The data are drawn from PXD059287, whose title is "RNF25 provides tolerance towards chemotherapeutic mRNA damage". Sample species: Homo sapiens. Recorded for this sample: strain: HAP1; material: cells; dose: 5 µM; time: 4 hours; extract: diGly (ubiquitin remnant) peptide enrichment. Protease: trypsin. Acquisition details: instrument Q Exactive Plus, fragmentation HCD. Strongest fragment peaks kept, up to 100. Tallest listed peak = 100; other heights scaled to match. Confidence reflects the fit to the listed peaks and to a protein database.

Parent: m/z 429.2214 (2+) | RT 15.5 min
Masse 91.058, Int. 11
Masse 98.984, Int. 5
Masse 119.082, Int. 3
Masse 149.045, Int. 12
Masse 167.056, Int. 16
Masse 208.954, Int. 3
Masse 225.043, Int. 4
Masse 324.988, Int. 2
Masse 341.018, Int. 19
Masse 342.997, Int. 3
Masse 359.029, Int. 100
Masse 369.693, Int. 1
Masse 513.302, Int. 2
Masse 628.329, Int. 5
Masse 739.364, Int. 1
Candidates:
1. TQDTINR[Label:13C(6)15N(4)]	80%
Measured neutral mass: 856.428 Da
Assignments:
  628.329 y5+
  513.302 y4+
  739.364 y6-NH3+
  369.693 y6-H2O++